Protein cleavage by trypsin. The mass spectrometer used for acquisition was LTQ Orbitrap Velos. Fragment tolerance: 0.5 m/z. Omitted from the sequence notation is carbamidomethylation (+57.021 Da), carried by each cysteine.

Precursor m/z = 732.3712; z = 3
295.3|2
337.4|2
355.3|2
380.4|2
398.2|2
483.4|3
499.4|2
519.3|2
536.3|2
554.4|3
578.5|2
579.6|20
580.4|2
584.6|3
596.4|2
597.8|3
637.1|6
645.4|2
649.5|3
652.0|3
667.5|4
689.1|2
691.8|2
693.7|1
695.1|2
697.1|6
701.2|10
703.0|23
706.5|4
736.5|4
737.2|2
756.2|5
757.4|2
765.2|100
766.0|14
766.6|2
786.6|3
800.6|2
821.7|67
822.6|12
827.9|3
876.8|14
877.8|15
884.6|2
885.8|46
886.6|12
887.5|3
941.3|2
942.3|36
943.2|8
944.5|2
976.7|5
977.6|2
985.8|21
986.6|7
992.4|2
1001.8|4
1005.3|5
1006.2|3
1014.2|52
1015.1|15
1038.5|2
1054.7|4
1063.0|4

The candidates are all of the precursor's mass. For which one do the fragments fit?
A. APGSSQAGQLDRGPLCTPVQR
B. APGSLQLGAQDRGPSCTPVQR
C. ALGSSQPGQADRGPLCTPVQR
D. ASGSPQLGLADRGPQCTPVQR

APGSLQLGAQDRGPSCTPVQR, choice B. b and y ions that find a matching peak: 8 for A, 18 for B, 6 for C and 3 for D.

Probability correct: 99%
Fragment assignments: y8 at 944.5, y10++ +RG at 579.6, y12++ +QD at 701.2, y13++ +A at 736.5, y14++ +G at 765.2, y15++ +L at 821.7, y16++ +Q at 885.8, y17++ +L at 942.3, y18++ +S at 985.8, y19++ +G at 1014.2, b6 at 554.4, b7 +L at 667.5, b11 at 1038.5, b12++ +R at 597.8, b6-H2O at 536.3, b8-H2O at 706.5, y16-H2O++ or y16-NH3++ at 876.8